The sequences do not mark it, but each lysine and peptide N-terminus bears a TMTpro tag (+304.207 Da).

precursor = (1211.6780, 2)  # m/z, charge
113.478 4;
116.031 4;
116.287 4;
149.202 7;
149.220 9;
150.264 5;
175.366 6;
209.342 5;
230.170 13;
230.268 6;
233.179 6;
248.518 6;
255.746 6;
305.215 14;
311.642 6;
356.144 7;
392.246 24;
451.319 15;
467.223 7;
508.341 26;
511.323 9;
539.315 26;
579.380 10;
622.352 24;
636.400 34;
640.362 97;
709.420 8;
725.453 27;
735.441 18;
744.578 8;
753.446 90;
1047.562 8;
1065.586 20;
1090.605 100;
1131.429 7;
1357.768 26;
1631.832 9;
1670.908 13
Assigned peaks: 451.319: y_1, 508.341: y_2, 579.380: y_3, 636.400: y_4, 1090.605: y_8, 1357.768: y_11, 392.246: b_1, 539.315: b_2, 640.362: b_3, 753.446: b_4, 1065.586: b_7, 622.352: b_3-H2O, 735.441: b_4-H2O, 511.323: a_2, 725.453: a_4, 356.144: PEE internal, 467.223: PSQPG internal, 305.215: tag ion
Rank 1: SFTIPSQPGIPEEVGAGK
Match confidence: 0.99
Calculated monoisotopic mass: 2421.3401 Da
Explained intensity: 80%
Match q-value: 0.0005
Protein: Titin (Ttn, A2ASS6)
Location: 31025-31042
Specificity: one end was not made by the enzyme

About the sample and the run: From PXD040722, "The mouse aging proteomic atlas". The sample under study is from Mus musculus. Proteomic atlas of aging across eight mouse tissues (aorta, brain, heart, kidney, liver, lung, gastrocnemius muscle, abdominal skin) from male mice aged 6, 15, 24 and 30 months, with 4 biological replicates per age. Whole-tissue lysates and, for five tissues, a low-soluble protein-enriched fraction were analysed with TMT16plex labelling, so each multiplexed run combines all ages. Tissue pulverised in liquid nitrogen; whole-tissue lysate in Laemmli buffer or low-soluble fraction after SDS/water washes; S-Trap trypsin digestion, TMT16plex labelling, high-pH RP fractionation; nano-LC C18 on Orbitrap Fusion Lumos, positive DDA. The sample: strain: C57BL/6J; genotype: wild type; mixed in run: ages 6, 15, 24 and 30 months. For digestion, trypsin was used. For these measurements the instrument was Orbitrap Fusion Lumos.